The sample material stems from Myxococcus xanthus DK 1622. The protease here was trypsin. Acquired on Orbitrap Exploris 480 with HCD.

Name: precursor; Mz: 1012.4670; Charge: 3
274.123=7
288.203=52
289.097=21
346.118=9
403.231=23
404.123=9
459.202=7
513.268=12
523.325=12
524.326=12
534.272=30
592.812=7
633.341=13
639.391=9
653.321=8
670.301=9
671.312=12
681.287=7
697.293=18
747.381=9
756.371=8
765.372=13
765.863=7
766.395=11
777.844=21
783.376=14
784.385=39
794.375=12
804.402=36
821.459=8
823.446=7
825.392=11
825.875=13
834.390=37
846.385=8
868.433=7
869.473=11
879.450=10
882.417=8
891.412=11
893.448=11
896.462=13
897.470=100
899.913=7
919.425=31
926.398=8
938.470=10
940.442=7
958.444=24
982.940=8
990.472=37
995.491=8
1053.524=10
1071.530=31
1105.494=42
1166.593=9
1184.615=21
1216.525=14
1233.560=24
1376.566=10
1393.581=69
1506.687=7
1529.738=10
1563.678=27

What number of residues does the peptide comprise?
A total of 28 residues.

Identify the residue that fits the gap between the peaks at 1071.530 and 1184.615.
Observed difference: 113.085. Matching residue: leucine or isoleucine (L/I). Residue mass: 113.084.

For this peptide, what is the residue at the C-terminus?
R, arginine.

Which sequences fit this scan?
IDVGQTGSAEILC[+57.0215]QGIC[+57.0215]QDADGNVMDLR, 99%

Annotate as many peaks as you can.
274.123 is internal-LC[+57.0215] | 288.203 is y2 | 289.097 is internal-C[+57.0215]Q | 346.118 is internal-C[+57.0215]QG | 403.231 is y3 | 404.123 is internal-C[+57.0215]QD | 459.202 is internal-LC[+57.0215]QG | 513.268 is b5 | 534.272 is y4 | 633.341 is y5 | 653.321 is b7-18 | 697.293 is y12^2+ | 747.381 is y6 | 804.402 is y7 | 846.385 is y15^2+ | 919.425 is y8 | 926.398 is y16^2+ | 940.442 is b10-18 | 958.444 is b10 | 982.940 is y17^2+ | 990.472 is y9 | 1053.524 is b11-18 | 1071.530 is b11 | 1105.494 is y10 | 1166.593 is b12-18 | 1184.615 is b12 | 1216.525 is y11-17 | 1233.560 is y11 | 1376.566 is y12-17 | 1393.581 is y12 | 1506.687 is y13 | 1529.738 is b15 | 1563.678 is y14

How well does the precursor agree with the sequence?
The deviation from the calculated m/z of 1012.4671 is -0.1 ppm.

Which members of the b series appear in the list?
b5, b10, b11, b12 and b15.